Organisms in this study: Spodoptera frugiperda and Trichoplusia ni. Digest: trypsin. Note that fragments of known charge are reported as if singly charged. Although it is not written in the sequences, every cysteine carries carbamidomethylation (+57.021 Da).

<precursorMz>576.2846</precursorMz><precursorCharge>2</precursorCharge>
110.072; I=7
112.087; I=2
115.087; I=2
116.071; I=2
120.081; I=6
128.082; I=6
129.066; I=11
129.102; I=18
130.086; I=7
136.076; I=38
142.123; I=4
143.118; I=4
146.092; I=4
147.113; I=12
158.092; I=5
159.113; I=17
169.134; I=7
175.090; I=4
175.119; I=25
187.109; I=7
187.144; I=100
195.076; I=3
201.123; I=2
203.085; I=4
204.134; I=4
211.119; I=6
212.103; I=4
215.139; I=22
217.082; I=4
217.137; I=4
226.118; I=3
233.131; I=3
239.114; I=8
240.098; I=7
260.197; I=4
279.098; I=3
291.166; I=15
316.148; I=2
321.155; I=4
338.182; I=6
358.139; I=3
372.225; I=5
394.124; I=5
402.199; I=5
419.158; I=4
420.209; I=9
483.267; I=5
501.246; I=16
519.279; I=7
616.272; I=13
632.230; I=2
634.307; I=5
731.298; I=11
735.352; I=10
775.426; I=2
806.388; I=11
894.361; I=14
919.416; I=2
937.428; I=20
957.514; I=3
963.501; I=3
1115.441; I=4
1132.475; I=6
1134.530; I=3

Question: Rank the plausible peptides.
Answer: TIMATDVESGK
Posterior probability: 99%

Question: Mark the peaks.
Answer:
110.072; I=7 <unknown>
112.087; I=2 <unknown>
115.087; I=2 <unknown>
116.071; I=2 <unknown>
120.081; I=6 <unknown>
128.082; I=6 <unknown>
129.066; I=11 <unknown>
129.102; I=18 <y1-H2O>
130.086; I=7 <y1-NH3>
136.076; I=38 <unknown>
142.123; I=4 <unknown>
143.118; I=4 <unknown>
146.092; I=4 <unknown>
147.113; I=12 <y1>
158.092; I=5 <unknown>
159.113; I=17 <unknown>
169.134; I=7 <unknown>
175.090; I=4 <int(MA-CO)>
175.119; I=25 <unknown>
187.109; I=7 <y2-NH3>
187.144; I=100 <a2>
195.076; I=3 <unknown>
201.123; I=2 <unknown>
203.085; I=4 <int(MA)>
204.134; I=4 <y2>
211.119; I=6 <unknown>
212.103; I=4 <unknown>
215.139; I=22 <b2>
217.082; I=4 <int(TD)>
217.137; I=4 <unknown>
226.118; I=3 <unknown>
233.131; I=3 <unknown>
239.114; I=8 <unknown>
240.098; I=7 <unknown>
260.197; I=4 <unknown>
279.098; I=3 <unknown>
291.166; I=15 <y3>
316.148; I=2 <int(TDV)>
321.155; I=4 <unknown>
338.182; I=6 <unknown>
358.139; I=3 <unknown>
372.225; I=5 <unknown>
394.124; I=5 <unknown>
402.199; I=5 <y4-H2O>
419.158; I=4 <int(MATD)>
420.209; I=9 <y4>
483.267; I=5 <unknown>
501.246; I=16 <unknown>
519.279; I=7 <y5>
616.272; I=13 <unknown>
632.230; I=2 <unknown>
634.307; I=5 <y6>
731.298; I=11 <unknown>
735.352; I=10 <y7>
775.426; I=2 <unknown>
806.388; I=11 <y8>
894.361; I=14 <unknown>
919.416; I=2 <y9-H2O>
937.428; I=20 <y9>
957.514; I=3 <unknown>
963.501; I=3 <unknown>
1115.441; I=4 <unknown>
1132.475; I=6 <unknown>
1134.530; I=3 <unknown>

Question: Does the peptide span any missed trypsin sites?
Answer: No missed cleavages.

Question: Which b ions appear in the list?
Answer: b2.

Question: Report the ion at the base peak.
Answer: m/z 187.144 is identified as a2, representing the first 2 residues (TI), charge 1+, minus CO.

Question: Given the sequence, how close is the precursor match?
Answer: The calculated m/z is 576.2843, so the error is +0.6 ppm.